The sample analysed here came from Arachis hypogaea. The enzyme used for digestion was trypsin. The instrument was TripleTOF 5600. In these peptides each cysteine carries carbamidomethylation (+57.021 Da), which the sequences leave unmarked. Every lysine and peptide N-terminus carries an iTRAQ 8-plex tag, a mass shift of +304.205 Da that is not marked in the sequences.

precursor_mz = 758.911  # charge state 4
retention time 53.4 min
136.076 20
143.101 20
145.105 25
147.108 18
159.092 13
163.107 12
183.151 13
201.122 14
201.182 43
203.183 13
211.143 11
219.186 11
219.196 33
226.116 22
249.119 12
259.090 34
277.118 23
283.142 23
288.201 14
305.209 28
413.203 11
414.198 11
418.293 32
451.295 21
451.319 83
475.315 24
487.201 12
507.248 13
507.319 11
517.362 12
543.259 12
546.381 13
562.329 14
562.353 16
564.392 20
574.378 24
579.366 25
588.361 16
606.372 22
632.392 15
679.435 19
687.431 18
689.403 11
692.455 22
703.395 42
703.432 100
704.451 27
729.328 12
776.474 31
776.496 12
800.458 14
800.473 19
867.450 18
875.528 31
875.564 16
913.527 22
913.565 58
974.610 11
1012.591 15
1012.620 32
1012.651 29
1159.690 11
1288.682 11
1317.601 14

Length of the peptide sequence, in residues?
Residues: 22.

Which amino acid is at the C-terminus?
That is lysine (K).

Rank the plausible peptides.
1. LGVEPLVFELDEMGPQGPQLQK, 99%

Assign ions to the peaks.
y1 at 451.319, y2 at 579.366, y3 at 692.455, y6 at 974.610, b1 at 418.293, b2 at 475.315, b3 at 574.378, b4 at 703.432, b5 at 800.473, b6 at 913.565, b7 at 1012.620, b8 at 1159.690, y2-NH3 at 562.353, a3 at 546.381, int ELDE at 487.201, intact tag at 305.209

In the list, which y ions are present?
y1, y2, y3 and y6.

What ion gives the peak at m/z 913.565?
Peak m/z 913.565 -> b6: the first 6 residues (LGVEPL), charge 1+.